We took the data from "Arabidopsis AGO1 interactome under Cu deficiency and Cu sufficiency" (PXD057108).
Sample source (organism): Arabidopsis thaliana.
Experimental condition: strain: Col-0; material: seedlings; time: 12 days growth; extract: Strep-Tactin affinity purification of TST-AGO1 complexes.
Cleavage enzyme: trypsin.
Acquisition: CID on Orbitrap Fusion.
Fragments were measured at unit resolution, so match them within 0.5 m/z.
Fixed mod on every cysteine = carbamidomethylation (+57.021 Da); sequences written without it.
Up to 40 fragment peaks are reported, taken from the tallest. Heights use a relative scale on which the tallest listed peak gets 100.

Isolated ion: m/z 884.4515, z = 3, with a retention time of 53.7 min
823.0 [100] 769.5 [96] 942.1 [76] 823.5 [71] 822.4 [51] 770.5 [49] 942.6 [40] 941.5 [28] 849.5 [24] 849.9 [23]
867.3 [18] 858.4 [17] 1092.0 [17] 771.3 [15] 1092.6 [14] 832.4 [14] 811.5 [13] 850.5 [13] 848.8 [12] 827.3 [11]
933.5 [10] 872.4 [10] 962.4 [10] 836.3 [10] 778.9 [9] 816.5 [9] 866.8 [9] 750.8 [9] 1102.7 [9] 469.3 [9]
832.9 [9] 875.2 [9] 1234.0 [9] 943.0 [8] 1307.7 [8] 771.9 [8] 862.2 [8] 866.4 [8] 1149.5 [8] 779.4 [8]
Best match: FAHLFLEEDN(deam)KPVEVLPSSEPPR (75%)
Measured neutral mass: 2650.333 Da
Ion assignments: y7 at 769.5, y15^2 at 832.9, y17^2 at 962.4, y19^2 at 1092.0, b4 at 469.3, b7 at 858.4, b9 at 1102.7, b13^2 at 771.9, b14^2 at 836.3, b16^2 at 942.1, y7 M+1 at 770.5